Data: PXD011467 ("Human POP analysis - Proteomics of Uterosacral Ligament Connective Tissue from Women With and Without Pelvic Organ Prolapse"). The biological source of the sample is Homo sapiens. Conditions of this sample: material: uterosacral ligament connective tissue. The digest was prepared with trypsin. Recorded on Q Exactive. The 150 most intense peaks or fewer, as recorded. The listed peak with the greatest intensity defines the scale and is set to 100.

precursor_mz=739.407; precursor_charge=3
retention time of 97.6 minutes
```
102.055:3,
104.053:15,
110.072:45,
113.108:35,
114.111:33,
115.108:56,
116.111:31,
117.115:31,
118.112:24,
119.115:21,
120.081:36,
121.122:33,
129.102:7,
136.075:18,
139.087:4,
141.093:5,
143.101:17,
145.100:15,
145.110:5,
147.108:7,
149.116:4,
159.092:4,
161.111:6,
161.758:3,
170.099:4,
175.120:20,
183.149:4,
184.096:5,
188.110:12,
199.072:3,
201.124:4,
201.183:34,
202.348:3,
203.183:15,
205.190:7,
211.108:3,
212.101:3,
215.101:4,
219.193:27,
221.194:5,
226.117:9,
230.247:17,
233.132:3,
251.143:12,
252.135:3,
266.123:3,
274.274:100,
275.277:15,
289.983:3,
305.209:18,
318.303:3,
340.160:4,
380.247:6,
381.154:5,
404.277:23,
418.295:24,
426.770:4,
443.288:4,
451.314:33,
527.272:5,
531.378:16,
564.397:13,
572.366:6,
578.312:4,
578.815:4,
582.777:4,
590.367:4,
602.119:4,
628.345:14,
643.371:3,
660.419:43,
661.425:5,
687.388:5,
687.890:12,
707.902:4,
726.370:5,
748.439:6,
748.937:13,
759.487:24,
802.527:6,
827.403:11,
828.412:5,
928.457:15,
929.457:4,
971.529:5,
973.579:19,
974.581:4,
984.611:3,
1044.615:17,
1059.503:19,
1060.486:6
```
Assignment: [iTRAQ8plex]-IIEVVDAIMTTAQSHQR (0.99)
Theoretical neutral mass: 2215.1938 Da | Explained intensity: 48% | Cleavages seen: 12 of 16 | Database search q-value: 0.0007 | From protein: ATP-dependent 6-phosphofructokinase, platelet type (PFKP, Q01813)
Peaks accounted for: Imm-E = 102.055; Imm-M = 104.053; Imm-H = 110.072; reporter ion = 113.108; reporter ion = 114.111; reporter ion = 115.108; reporter ion = 116.111; reporter ion = 117.115; reporter ion = 118.112; reporter ion = 119.115; reporter ion = 121.122; y1 = 175.120; tag ion = 305.209; b1 = 418.295; y4 = 527.272; b2 = 531.378; b3 = 660.419; b3 iso1 = 661.425; y6 = 726.370; b4 = 759.487; y7 = 827.403; y7 iso1 = 828.412; y8 = 928.457; y8 iso1 = 929.457; b6 = 973.579; b6 iso1 = 974.581; b7 = 1044.615; y9 = 1059.503